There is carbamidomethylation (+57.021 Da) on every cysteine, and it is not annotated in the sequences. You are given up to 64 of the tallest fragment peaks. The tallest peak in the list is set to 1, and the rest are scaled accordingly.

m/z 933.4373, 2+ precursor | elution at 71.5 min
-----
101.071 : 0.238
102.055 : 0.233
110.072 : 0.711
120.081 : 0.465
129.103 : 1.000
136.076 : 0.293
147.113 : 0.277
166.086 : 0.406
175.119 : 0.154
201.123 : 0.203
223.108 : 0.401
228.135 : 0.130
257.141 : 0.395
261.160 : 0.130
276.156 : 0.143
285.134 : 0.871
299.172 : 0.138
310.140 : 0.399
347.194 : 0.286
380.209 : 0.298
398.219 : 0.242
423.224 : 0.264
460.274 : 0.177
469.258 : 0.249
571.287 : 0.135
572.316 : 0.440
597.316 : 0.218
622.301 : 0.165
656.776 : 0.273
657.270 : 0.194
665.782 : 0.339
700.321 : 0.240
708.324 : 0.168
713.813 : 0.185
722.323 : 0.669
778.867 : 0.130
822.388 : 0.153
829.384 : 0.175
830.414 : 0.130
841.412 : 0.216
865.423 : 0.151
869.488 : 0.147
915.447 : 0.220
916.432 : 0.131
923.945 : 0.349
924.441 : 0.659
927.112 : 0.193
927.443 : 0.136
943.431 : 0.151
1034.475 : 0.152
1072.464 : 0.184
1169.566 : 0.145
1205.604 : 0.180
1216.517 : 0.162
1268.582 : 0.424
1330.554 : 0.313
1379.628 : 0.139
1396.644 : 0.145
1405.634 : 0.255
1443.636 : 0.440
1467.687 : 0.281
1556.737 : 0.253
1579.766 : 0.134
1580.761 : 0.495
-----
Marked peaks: 147.113 y1 +K, 276.156 y2 +E, 347.194 y3 +A, 460.274 y4 +I, 1034.475 y9, 1268.582 y11 +SF, 1396.644 y12 +Q, 1467.687 y13 +A, 1580.761 y14 +L, 285.134 b2 +HF, 398.219 b3 +L, 469.258 b4 +A, 597.316 b5 +Q, 129.103 y1-H2O, 380.209 b3-H2O, 257.141 a2, 923.945 precursor-H2O 2+, 924.441 precursor-NH3 2+, 101.071 imm(Q), 102.055 imm(E), 110.072 imm(H), 120.081 imm(F)
Best hit: HFLAQSFN(+0.98)TNEDIAEK isolated at M+1 - good, 90%
Elemental formula: C82H121N21O29
Backbone bonds with an ion: 9 of 15
Observed mass: 1864.860 Da (M+1 peak)
Order not shown by the fragments: H1-F2, S6-F7, N8-D12

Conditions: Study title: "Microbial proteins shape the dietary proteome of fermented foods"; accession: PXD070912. Recorded for this sample: material: tempeh; extract: SDS lysate, S-Trap tryptic peptides. Enzymatic digestion was performed using trypsin. Instrument: Orbitrap Exploris 480; fragmentation: HCD.